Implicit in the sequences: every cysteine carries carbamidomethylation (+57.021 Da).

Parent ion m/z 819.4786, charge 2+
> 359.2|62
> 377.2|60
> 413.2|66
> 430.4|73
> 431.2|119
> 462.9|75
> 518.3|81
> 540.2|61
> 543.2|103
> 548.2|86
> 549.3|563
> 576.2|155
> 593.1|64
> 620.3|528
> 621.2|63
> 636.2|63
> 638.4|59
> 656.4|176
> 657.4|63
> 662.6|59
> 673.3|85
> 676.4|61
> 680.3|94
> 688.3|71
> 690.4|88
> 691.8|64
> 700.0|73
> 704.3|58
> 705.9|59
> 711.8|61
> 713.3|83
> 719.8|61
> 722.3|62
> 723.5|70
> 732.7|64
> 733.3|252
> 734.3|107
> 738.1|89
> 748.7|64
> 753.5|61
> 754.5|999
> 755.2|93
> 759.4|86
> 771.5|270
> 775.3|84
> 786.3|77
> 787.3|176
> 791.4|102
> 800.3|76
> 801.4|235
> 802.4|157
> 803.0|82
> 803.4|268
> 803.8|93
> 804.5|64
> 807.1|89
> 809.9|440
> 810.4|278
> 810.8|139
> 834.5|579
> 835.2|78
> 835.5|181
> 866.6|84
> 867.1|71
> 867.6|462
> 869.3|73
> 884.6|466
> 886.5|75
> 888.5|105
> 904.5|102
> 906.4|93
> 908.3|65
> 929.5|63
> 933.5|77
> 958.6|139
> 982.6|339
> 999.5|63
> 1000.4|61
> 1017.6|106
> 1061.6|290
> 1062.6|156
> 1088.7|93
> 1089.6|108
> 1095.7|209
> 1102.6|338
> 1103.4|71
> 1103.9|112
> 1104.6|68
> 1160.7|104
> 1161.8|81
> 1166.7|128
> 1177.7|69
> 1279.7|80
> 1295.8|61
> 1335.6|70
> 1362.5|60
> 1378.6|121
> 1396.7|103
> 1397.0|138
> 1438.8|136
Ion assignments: y3 (431.2); y5 (657.4); y6 (754.5); y7 (867.6); y8 (982.6); y9 (1095.7); y10 (1166.7); y11 (1295.8); y12 (1396.7); b6 (656.4); b7 (771.5); b8 (884.6); y3-H2O (413.2); b6-H2O (638.4); b7-H2O (753.5); b8-H2O (866.6); parent-H2O++ (810.4)
Best match: LKTEALDIPLLQQR (very strong)
Elemental formula: C73H128N20O22; Matched intensity: 28%; Organism: Prymnesium parvum; Observed mass: 1636.943 Da

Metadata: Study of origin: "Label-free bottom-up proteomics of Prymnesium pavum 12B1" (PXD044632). Sample source (organism): Prymnesium parvum. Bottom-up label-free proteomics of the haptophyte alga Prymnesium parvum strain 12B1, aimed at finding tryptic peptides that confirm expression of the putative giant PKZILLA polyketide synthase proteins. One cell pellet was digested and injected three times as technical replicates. Experimental condition: strain: 12B1; material: lyophilized cell pellet; extract: tryptic peptides (urea/SDS lysate). Protein digestion was performed with trypsin. The measurements used Orbitrap Fusion as the mass spectrometer and CID for fragmentation. Fragments were measured at unit resolution, so match them within 0.5 m/z.